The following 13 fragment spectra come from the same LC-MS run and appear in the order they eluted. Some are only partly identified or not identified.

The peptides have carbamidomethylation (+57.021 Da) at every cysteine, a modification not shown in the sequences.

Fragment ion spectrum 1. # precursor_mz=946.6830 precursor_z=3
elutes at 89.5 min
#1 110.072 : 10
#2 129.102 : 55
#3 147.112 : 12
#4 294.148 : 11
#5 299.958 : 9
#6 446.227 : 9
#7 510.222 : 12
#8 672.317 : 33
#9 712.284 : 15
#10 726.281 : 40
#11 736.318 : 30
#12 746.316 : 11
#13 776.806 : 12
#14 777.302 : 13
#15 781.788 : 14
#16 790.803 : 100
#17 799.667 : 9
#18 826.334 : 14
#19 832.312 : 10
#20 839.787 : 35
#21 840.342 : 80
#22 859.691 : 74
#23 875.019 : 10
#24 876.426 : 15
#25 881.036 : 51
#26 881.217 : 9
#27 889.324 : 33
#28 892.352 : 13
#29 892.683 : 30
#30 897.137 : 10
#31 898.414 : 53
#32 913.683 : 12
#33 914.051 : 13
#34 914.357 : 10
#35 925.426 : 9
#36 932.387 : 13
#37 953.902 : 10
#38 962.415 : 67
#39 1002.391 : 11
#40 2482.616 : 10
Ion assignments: 110.072: imm H; 129.102: y1-H2O; 147.112: y1; 294.148: y2; 446.227: y4-CH4SO; 510.222: y4; 672.317: y6-CH4SO; 736.318: y6; 746.316: b6; 839.787: b14-H3PO4++; 889.324: b15-H3PO4++; 898.414: y8-CH4SO; 913.683: precursor-H3PO4+++; 932.387: b8; 962.415: y8
Ranking:
* RCQTAEADS[Phospho]ES[Phospho]DHEVPEPESEM[Oxidation]K via the M+1 peak: 0.90
Elemental formula: C105H167N31O53P2S2
Cleavages seen: 7 of 22
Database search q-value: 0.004
Residues the ladder does not order: R1-E6, A7-D8, S9-V15, P16-E17, P18-E19, S20-E21

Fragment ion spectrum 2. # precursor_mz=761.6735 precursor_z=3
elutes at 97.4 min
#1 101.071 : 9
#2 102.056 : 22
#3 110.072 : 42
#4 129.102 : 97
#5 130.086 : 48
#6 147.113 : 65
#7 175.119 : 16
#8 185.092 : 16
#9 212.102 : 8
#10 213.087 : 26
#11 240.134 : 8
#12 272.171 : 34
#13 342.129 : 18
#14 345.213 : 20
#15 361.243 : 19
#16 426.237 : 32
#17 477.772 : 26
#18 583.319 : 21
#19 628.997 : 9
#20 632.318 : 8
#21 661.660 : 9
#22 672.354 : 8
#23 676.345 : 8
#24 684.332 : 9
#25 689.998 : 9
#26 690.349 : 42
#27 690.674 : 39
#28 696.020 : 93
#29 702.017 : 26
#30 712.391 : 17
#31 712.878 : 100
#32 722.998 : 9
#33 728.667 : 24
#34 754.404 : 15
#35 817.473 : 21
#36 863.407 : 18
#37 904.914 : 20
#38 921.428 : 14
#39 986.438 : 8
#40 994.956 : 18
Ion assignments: 101.071: imm Q; 110.072: imm H; 129.102: y1-H2O; 130.086: y1-NH3; 147.113: y1; 361.243: y3; 477.772: y8++; 583.319: y10++; 817.473: y7
Ranking:
* S[Phospho]DSHSRSLS[Phospho]PNHNTLQTLK via the M+1 peak: 0.25
* SDS[Phospho]HSRSLS[Phospho]PNHNTLQTLK via the M+1 peak: 0.15
* SDSHS[Phospho]RSLS[Phospho]PNHNTLQTLK via the M+1 peak: 0.10
* SDSHSRS[Phospho]LS[Phospho]PNHNTLQTLK via the M+1 peak: 0.10
* another sequence or form: 0.40

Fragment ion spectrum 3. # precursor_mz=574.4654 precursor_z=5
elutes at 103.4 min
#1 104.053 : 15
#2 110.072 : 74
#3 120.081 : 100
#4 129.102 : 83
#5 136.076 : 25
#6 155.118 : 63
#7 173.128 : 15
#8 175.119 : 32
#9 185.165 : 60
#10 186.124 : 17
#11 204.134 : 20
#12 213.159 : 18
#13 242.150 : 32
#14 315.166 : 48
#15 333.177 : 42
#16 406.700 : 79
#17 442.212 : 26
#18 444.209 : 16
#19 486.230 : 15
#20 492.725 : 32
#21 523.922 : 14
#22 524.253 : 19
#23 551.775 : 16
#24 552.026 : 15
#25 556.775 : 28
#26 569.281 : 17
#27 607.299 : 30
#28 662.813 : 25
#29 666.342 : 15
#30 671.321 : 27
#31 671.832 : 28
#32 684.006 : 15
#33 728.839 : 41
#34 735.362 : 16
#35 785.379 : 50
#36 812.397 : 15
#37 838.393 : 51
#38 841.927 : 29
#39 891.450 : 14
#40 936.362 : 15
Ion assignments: 104.053: imm M; 110.072: imm H; 175.119: y1; 185.165: internal-VI-CO; 186.124: internal-KG; 213.159: internal-VI; 406.700: y6++; 486.230: y12+++; 492.725: y8++; 523.922: y13+++; 524.253: y13+++ 13C; 556.775: y9++; 607.299: y10++; 662.813: y11-NH3++; 671.321: y11++; 684.006: y17+++; 728.839: y12++; 735.362: y19+++; 785.379: y13++; 812.397: y6; 841.927: y14++; 891.450: y15++
Ranking:
* IS[Phospho]SKS[Phospho]PGHMVILDQTKGDHCRPSR via the M+2 peak: 0.50
* ISS[Phospho]KS[Phospho]PGHMVILDQTKGDHCRPSR via the M+2 peak: 0.35
* IS[Phospho]S[Phospho]KSPGHMVILDQTKGDHCRPSR via the M+2 peak: 0.10

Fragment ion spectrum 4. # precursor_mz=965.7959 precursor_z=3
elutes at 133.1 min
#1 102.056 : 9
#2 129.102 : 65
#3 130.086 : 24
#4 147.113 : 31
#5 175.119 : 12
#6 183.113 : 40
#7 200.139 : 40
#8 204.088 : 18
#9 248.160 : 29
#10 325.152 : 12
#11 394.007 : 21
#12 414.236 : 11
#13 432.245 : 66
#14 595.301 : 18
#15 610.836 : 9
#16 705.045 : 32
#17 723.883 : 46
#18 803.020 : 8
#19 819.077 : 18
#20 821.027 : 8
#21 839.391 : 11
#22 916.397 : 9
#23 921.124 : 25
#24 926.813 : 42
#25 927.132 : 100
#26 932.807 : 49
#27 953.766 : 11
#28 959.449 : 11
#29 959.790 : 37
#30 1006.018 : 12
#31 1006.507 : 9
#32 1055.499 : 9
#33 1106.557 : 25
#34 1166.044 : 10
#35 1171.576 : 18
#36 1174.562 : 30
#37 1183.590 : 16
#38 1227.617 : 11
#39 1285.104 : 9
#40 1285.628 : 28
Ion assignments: 102.056: imm E; 129.102: y1-H2O; 130.086: y1-NH3; 147.113: y1; 200.139: a2; 248.160: y2; 325.152: b3-H2O; 414.236: y4-H2O; 432.245: y4; 610.836: y11++; 723.883: y13++; 932.807: precursor-H3PO4+++; 959.449: precursor-H2O+++; 959.790: precursor-NH3+++; 1006.018: y18-H3PO4++; 1106.557: y20-H3PO4++; 1227.617: y22-H3PO4++
Ranking:
* QVDLESNPQNRS[Phospho]PESRPSVVYPSTK via the M+1 peak: 0.85
* another sequence or form: 0.15
Elemental formula: C119H193N36O46P
Cleavages seen: 5 of 24
Residues the ladder does not order: Q1-S12, P13-E14, S15-Y21, P22-S23

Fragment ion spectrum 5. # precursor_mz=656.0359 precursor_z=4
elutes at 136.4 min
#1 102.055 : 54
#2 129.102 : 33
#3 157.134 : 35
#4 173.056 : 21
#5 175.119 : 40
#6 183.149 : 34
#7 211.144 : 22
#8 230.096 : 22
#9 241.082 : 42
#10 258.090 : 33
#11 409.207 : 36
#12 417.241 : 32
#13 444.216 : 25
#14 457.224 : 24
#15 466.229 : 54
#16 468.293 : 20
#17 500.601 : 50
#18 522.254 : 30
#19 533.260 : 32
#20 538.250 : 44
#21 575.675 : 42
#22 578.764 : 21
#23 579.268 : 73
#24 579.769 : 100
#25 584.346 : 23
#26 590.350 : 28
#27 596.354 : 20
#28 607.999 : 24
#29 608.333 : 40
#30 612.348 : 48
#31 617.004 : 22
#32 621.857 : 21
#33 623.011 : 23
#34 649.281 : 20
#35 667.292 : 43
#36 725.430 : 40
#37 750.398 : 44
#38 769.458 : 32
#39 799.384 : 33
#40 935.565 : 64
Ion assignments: 102.055: a1; 129.102: y1-H2O; 241.082: b2-H2O; 533.260: y14+++; 538.250: b5-H3PO4; 621.857: y12-H3PO4++; 667.292: b6-H3PO4; 750.398: y14-H3PO4++; 769.458: y7-H3PO4; 799.384: y14++
Ranking:
* EEPLS[Phospho]EEEPCTSTAIAS[Phospho]PEKKK via the M+1 peak: 0.35
* EEPLS[Phospho]EEEPCTS[Phospho]TAIASPEKKK via the M+1 peak: 0.10
* EEPLS[Phospho]EEEPCT[Phospho]STAIASPEKKK via the M+1 peak: 0.05
* another sequence or form: 0.50

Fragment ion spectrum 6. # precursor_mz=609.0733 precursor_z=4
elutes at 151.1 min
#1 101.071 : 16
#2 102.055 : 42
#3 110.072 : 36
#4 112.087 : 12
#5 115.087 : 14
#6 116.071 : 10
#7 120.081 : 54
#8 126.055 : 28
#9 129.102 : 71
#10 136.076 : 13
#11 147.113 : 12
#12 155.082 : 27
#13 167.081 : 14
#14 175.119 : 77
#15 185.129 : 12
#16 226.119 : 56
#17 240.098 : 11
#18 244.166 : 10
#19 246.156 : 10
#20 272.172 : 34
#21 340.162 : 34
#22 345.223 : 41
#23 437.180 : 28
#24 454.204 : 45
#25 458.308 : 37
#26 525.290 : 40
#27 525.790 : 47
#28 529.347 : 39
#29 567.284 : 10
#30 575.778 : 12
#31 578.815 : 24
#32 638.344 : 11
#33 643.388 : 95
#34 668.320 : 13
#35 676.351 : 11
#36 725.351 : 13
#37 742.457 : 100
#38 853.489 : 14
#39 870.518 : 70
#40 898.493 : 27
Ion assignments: 101.071: imm Q; 102.055: imm E; 112.087: imm R-NH3; 129.102: b2++; 155.082: internal-PG; 175.119: y1; 185.129: internal-AL; 226.119: internal-APG; 246.156: y2; 340.162: internal-PGAN; 345.223: y3; 454.204: internal-PGANN; 458.308: y4; 529.347: y5; 567.284: internal-PGANNL; 575.778: b11++; 643.388: y6; 668.320: b13++; 676.351: b14-H3PO4++; 742.457: y7; 853.489: y8-NH3; 870.518: y8; 898.493: b9-H3PO4
Ranking:
* KKSVVES[Phospho]SAPGANNLQVNALVAR via the M+1 peak: 0.35
* KKSVVESS[Phospho]APGANNLQVNALVAR via the M+1 peak: 0.30
* KKS[Phospho]VVESSAPGANNLQVNALVAR via the M+1 peak: 0.30

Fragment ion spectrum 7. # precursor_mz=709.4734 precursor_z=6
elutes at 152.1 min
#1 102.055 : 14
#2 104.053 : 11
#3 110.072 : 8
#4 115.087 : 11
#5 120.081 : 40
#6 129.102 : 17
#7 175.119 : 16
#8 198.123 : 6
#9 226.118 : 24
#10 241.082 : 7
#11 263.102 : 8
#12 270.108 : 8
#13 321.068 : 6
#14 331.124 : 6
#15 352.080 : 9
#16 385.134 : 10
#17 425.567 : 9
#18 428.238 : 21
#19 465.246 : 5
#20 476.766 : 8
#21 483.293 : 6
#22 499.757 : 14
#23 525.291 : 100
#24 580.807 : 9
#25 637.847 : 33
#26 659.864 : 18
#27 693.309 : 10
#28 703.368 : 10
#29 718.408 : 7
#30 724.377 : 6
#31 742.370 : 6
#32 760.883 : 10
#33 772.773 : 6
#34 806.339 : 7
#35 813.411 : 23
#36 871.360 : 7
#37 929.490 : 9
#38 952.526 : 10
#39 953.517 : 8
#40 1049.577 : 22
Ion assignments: 102.055: imm E; 104.053: imm M; 110.072: imm H; 120.081: imm F; 175.119: y1; 198.123: internal-PQ-CO; 226.118: internal-PQ; 263.102: internal-FD; 270.108: internal-PGD; 331.124: b4; 385.134: internal-PGDD; 425.567: y11+++; 428.238: y7++; 476.766: y8++; 525.291: y9++; 580.807: y10-NH3++; 637.847: y11++; 703.368: y12++; 718.408: y6; 742.370: b8; 760.883: y13++; 813.411: b9; 952.526: y8; 1049.577: y9
Ranking:
* GSGEKPVSAPGDDTES[Phospho]LHS[Phospho]QGEEEFDMPQPPHGHVLHR via the M+1 peak: 0.45
* GSGEKPVSAPGDDT[Phospho]ESLHS[Phospho]QGEEEFDMPQPPHGHVLHR via the M+1 peak: 0.25
* GSGEKPVSAPGDDT[Phospho]ES[Phospho]LHSQGEEEFDMPQPPHGHVLHR via the M+1 peak: 0.20

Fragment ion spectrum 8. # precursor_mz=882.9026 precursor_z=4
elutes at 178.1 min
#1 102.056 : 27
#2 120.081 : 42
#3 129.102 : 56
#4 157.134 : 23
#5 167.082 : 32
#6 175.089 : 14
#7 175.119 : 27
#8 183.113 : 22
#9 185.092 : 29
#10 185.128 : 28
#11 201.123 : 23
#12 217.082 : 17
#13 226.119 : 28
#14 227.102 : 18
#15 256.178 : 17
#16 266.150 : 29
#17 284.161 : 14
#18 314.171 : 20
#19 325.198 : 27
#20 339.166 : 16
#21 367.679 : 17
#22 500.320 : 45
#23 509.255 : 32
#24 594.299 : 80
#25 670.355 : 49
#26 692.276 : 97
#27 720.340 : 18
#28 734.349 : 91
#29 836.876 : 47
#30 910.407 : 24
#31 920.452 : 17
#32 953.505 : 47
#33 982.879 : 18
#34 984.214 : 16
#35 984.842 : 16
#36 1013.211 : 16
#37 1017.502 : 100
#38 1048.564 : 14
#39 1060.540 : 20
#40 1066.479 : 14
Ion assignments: 102.056: imm E; 120.081: b2-NH3++; 129.102: y1-H2O; 167.082: internal-PS-H2O; 185.092: internal-PS; 201.123: y2-NH3; 217.082: internal-SE; 256.178: b2; 266.150: internal-VPS-H2O; 284.161: internal-VPS; 325.198: b3-H3PO4; 367.679: y7++; 509.255: y10++; 594.299: b6-H3PO4; 670.355: y7-CH4SO; 692.276: b6; 734.349: y7; 920.452: y9; 953.505: y10-CH4SO; 1017.502: y10
Ranking:
* RVS[Phospho]GPDPKPGSNCS[Phospho]PAQSVLSEVPSVPTNGM[Oxidation]AK via the M+2 peak: 0.35
* RVS[Phospho]GPDPKPGSNCSPAQS[Phospho]VLSEVPSVPTNGM[Oxidation]AK via the M+2 peak: 0.10
* RVS[Phospho]GPDPKPGSNCSPAQSVLS[Phospho]EVPSVPTNGM[Oxidation]AK via the M+2 peak: 0.05
* RVS[Phospho]GPDPKPGS[Phospho]NCSPAQSVLSEVPSVPTNGM[Oxidation]AK via the M+2 peak: 0.05
* another sequence or form: 0.45

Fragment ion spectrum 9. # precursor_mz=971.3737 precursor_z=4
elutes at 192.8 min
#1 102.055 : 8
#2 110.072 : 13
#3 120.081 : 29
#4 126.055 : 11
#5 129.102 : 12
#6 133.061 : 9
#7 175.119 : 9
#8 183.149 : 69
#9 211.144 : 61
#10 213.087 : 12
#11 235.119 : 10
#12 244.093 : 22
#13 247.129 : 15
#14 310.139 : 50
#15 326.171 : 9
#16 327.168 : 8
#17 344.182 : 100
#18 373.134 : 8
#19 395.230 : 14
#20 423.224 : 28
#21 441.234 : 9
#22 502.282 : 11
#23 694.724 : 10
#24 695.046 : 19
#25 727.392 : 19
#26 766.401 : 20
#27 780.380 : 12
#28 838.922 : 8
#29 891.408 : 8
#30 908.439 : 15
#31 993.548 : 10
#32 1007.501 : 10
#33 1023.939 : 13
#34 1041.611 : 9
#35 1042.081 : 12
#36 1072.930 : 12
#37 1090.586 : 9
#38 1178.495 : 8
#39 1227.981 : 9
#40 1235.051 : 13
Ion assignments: 102.055: imm E; 120.081: imm F; 129.102: y1-H2O; 780.380: y6; 891.408: y7-NH3; 908.439: y7; 1007.501: y8
Ranking:
* S[Phospho]DVQEESEGSDTDDNKDS[Phospho]AAFEDNEVQDEFLEK via the M+1 peak: 0.10
* S[Phospho]DVQEESEGS[Phospho]DTDDNKDSAAFEDNEVQDEFLEK via the M+1 peak: 0.10
* S[Phospho]DVQEES[Phospho]EGSDTDDNKDSAAFEDNEVQDEFLEK via the M+1 peak: 0.10
* SDVQEES[Phospho]EGSDTDDNKDS[Phospho]AAFEDNEVQDEFLEK via the M+1 peak: 0.05
* another sequence or form: 0.65

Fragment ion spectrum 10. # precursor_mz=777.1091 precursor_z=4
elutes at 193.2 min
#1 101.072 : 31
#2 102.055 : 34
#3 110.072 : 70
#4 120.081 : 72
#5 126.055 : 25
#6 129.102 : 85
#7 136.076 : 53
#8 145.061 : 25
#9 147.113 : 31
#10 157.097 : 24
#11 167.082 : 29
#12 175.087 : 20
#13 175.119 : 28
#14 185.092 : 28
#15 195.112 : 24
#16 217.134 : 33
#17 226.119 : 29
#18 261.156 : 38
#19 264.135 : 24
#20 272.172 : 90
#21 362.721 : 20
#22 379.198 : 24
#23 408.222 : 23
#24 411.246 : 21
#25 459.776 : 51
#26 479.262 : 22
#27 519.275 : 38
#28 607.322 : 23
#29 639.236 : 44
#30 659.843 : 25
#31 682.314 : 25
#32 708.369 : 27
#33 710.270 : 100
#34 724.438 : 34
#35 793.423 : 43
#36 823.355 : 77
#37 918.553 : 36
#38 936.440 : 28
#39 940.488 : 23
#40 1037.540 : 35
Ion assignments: 101.072: imm Q; 102.055: imm E; 110.072: imm H; 120.081: imm F; 129.102: y1-H2O; 147.113: y1; 157.097: internal-PS-CO; 167.082: internal-PS-H2O; 185.092: internal-PS; 195.112: internal-PP; 261.156: y2; 379.198: internal-PPPS; 408.222: y3; 479.262: y4; 519.275: y9++; 607.322: y5; 639.236: b5; 659.843: y12++; 708.369: y13++; 710.270: b6; 793.423: y7; 823.355: b7; 936.440: b8; 940.488: y8; 1037.540: y9
Ranking:
* HEDEQALLDQNSQT[Phospho]PPPSPFSVQAFNK via the M+1 peak: 0.55
* HEDEQALLDQNS[Phospho]QTPPPSPFSVQAFNK via the M+1 peak: 0.40

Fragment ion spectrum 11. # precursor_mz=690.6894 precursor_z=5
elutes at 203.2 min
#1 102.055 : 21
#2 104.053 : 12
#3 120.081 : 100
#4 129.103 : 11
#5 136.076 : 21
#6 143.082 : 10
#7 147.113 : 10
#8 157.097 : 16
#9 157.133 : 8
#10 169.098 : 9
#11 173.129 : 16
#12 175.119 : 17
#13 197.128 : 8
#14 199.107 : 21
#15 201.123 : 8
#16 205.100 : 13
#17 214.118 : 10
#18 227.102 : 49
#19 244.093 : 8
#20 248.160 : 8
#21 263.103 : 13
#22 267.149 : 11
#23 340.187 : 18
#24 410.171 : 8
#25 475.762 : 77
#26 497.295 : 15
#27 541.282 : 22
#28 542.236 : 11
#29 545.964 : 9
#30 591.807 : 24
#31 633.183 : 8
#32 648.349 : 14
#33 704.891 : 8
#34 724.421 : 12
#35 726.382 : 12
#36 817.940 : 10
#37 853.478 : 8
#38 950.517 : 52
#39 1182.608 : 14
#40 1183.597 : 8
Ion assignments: 102.055: imm E; 104.053: imm M; 120.081: imm F; 169.098: internal-AP; 175.119: y1; 199.107: internal-PE-CO; 227.102: internal-PE; 244.093: internal-EN; 263.103: internal-FD; 340.187: internal-PEI; 410.171: internal-FFD; 475.762: y8++; 497.295: y4; 541.282: y9++; 591.807: y10++; 633.183: b6-H3PO4; 648.349: y11++; 704.891: y12++; 724.421: y6; 817.940: y14++; 950.517: y8; 1182.608: y10
Ranking:
* GDM[Oxidation]S[Phospho]DEDDENEFFDAPEIITMPENLGHKR via the M+2 peak: 0.85
* another sequence or form: 0.15
Elemental formula: C141H212N37O58PS2
Cleavages seen: 9 of 28
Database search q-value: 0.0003
Residues the ladder does not order: G1-A15, P16-E17, P22-E23, N24-L25, G26-K28

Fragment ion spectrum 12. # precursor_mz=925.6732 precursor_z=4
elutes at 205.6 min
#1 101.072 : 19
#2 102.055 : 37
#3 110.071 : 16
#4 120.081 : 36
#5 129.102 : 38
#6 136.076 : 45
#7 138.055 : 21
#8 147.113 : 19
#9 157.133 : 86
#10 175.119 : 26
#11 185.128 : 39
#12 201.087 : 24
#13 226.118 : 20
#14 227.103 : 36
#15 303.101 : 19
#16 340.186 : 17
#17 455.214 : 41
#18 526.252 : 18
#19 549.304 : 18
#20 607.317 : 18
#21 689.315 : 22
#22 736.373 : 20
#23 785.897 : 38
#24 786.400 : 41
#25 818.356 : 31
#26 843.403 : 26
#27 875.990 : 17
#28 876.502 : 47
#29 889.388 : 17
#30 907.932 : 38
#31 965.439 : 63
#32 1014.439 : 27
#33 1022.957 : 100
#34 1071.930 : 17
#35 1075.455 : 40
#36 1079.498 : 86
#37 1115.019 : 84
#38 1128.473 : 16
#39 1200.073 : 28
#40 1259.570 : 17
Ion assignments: 101.072: imm Q; 102.055: imm E; 136.076: imm Y; 157.133: a2; 175.119: y1; 185.128: b2; 201.087: internal-EA; 227.103: internal-PE; 340.186: internal-IPE; 455.214: internal-PELD; 526.252: internal-PELDA; 607.317: y11-H3PO4++; 689.315: internal-PELDAY; 736.373: y13-H3PO4++; 785.897: y14-H3PO4++; 786.400: y14-H3PO4++ 13C; 843.403: y15-H3PO4++; 907.932: y16-H3PO4++; 965.439: y17-H3PO4++; 1014.439: y17++; 1022.957: y18-H3PO4++; 1071.930: y18++; 1079.498: y19-H3PO4++; 1115.019: y20-H3PO4++; 1128.473: y19++; 1200.073: y22-H3PO4++; 1259.570: b12
Ranking:
* AIPELDAYEAEGLALDDEDVEELT[Phospho]ASQREAAER via the M+1 peak: 0.50
* AIPELDAYEAEGLALDDEDVEELTAS[Phospho]QREAAER via the M+1 peak: 0.35

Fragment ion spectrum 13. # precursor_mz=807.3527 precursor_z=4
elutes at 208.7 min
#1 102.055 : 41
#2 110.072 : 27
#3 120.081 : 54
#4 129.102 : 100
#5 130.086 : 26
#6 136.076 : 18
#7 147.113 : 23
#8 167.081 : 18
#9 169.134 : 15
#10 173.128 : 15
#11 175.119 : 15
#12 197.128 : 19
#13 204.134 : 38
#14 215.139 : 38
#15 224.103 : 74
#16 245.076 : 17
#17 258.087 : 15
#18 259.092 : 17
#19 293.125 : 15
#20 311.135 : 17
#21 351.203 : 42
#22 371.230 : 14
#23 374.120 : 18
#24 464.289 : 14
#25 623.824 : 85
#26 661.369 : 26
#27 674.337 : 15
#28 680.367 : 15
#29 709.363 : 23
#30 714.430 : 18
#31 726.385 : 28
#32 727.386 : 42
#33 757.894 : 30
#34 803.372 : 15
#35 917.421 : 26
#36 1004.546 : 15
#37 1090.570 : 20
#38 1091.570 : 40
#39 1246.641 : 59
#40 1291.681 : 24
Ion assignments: 102.055: imm E; 110.072: imm H; 120.081: imm F; 129.102: y1-H2O; 130.086: y1-NH3; 147.113: y1; 204.134: y2; 245.076: internal-ED; 259.092: internal-EE; 351.203: y3; 371.230: b3; 374.120: internal-EDE; 464.289: y4; 623.824: y10++; 674.337: b6; 680.367: y11++; 714.430: y6; 803.372: b7; 917.421: b8; 1246.641: y10
Ranking:
* KLESSEENLS[Phospho]S[Phospho]EDEELPCFQHLLFGK via the M+1 peak: 0.90
Elemental formula: C133H207N33O54P2S
Cleavages seen: 11 of 25
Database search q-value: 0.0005
Residues the ladder does not order: K1-E3, S4-E6, L9-E15, P17-Q20, H21-L22

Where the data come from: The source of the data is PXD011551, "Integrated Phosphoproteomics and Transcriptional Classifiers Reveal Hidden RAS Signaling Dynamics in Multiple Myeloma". The analysed material came from Homo sapiens. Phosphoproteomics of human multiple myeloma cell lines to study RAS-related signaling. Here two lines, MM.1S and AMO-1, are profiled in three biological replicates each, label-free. Sample details: health: multiple myeloma; strain: AMO-1; extract: phosphopeptide enrichment (Fe3+-IMAC). The sample was digested using trypsin. Measured on Q Exactive Plus (HCD).